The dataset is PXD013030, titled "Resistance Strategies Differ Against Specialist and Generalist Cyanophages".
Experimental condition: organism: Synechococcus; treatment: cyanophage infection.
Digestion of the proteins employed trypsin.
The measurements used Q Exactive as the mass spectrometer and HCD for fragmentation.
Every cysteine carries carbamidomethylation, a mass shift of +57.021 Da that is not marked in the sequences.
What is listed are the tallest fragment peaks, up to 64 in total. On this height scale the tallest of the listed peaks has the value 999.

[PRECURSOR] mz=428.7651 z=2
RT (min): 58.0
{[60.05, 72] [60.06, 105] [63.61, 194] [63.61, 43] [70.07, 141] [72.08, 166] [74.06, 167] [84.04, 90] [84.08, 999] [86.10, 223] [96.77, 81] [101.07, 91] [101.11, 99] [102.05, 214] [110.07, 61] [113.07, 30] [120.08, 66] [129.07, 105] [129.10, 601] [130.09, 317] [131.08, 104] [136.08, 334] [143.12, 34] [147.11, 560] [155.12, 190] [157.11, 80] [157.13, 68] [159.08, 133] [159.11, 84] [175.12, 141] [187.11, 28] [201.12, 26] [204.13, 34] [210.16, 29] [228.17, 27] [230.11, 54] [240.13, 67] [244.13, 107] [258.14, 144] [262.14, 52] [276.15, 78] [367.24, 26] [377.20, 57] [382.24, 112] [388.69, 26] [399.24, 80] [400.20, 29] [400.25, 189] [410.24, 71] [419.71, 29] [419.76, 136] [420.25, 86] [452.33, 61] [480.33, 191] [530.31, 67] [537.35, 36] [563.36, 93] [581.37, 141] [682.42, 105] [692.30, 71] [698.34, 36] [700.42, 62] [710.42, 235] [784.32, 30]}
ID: RPLITEK (firm)
PTMs: none
Molecular formula: C38H69N11O11
Monoisotopic mass: 855.5178 Da
Precursor error: -2.5 ppm
Intensity explained: 59%
Interpreted peaks: immonium P = 70.07; immonium T = 74.06; immonium E-H2O = 84.04; immonium K-NH3 = 84.08; immonium L/I = 86.10; immonium K = 101.11; immonium E = 102.05; y1-H2O = 129.10; y1-NH3 = 130.09; y1 = 147.11; y2-H2O = 258.14; y2 = 276.15; b3 = 367.24; y3 = 377.20; precursor-H2O²⁺ = 419.76; precursor-NH3²⁺ = 420.25; a4 = 452.33; b4 = 480.33; b5-H2O = 563.36; b5 = 581.37; a6 = 682.42; y6 = 700.42; b6 = 710.42